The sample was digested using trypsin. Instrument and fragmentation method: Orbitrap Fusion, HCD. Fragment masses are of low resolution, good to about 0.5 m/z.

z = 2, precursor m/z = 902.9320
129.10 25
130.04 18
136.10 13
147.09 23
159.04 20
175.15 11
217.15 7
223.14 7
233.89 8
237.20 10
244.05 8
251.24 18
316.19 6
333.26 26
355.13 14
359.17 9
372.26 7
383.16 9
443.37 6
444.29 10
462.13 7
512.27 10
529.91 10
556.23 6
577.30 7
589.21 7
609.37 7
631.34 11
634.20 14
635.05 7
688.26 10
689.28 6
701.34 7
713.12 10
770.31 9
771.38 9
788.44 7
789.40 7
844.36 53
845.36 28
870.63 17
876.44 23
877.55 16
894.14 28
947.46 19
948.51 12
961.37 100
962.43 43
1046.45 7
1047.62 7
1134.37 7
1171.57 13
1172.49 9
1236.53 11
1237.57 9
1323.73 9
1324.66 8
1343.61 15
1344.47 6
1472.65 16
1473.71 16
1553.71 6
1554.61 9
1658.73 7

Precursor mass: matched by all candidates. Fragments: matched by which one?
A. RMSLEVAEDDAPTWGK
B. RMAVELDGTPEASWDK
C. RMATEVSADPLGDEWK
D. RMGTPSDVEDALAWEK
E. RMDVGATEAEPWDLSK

C, which is RMATEVSADPLGDEWK.

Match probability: 0.99
Peak annotations: y1 at 147.09; y2 at 333.26; y3 at 462.13; y4 at 577.30; y5 at 634.20; y7 at 844.36; b3 at 359.17; b5 at 589.21; b6 at 688.26; b9 at 961.37; b10^2 at 529.91; b11 at 1171.57; b13 at 1343.61; b14 at 1472.65; b15 at 1658.73; y2-17 at 316.19; y3-18 at 444.29; b4-17 at 443.37; a1 or y1-18 at 129.10; precursor-18^2 at 894.14; imm W at 159.04; y5 isotope at 635.05; b6 isotope at 689.28; y7 isotope at 845.36; b9 isotope at 962.43; b11 isotope at 1172.49; b13 isotope at 1344.47; b14 isotope at 1473.71